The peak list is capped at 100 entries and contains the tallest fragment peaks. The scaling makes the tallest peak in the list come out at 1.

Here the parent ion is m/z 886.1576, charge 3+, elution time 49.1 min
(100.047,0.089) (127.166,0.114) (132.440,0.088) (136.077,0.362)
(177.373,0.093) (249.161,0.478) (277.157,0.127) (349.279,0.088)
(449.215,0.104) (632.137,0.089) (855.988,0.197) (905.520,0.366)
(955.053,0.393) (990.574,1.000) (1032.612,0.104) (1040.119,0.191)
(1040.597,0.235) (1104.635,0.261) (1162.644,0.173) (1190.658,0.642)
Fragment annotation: 136.08 = Imm-Y, 249.16 = a2+, 277.16 = b2+, 855.99 = y16++, 905.52 = y17++, 955.05 = y18++, 990.57 = y19++, 1040.12 = y20++, 1104.64 = y21++, 1190.66 = y23++
Sequence: YLGDEVAVVNLASLVAGEDLSRLPR (prob. 90%)
Monoisotopic mass: 2655.4232 Da; Intensity explained: 77%; Cleavages seen: 7 of 24; Measured neutral mass: 2655.451 Da

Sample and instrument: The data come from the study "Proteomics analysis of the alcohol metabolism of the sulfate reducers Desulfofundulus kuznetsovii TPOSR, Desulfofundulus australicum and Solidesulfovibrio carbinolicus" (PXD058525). Sample details: material: cells; genotype: wild type; treatment: electron donor: ethanol; dose: 20 mM; medium: sulfate basal medium with cobalt and vitamin B12; time: mid-exponential phase. The peptides result from digestion with trypsin. These are HCD spectra acquired on Orbitrap Exploris 480.